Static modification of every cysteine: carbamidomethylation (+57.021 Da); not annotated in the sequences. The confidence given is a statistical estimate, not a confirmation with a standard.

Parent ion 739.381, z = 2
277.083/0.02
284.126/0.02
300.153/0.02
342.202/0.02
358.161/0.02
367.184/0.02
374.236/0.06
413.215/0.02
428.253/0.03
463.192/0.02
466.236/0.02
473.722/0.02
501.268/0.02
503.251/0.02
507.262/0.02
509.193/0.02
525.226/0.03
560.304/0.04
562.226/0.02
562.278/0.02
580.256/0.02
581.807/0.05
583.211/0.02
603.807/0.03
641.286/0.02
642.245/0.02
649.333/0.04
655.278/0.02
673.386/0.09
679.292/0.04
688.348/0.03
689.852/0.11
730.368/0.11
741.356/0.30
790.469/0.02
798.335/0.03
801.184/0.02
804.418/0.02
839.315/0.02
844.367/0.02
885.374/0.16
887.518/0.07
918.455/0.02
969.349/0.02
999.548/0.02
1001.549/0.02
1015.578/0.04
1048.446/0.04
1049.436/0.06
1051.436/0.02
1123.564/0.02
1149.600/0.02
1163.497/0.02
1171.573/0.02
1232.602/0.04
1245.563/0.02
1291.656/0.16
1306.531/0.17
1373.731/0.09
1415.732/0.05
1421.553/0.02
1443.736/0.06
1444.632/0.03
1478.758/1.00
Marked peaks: y3 374.236; y4-17 428.253; b4 463.192; y5 560.304; y9^2+ 581.807; y6 673.386; y11^2+ 689.852; precursor-18^2+ 730.368; y7 887.518; b7 918.455; y8 1015.578; b10 1232.602; y10 1291.656
Call: VSEM(+15.99)QK(+86.04)LDAQVK, probability 90%
Modifications: oxidation on M4 and hydroxyisobutyrylation on K6
Calculated mass: 1476.7494 Da
Share of listed intensity explained: 23%
Bond coverage: 9 of 11
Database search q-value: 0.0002
Taxon: Mus musculus
Order not shown by the fragments: D8-A9, V11-K12

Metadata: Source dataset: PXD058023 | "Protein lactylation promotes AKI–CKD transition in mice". Biological source: Mus musculus. Sample details: material: kidney. The digestion used trypsin. Data acquired on timsTOF Pro. Fragment peaks have been charge-reduced to 1+ wherever their charge could be determined.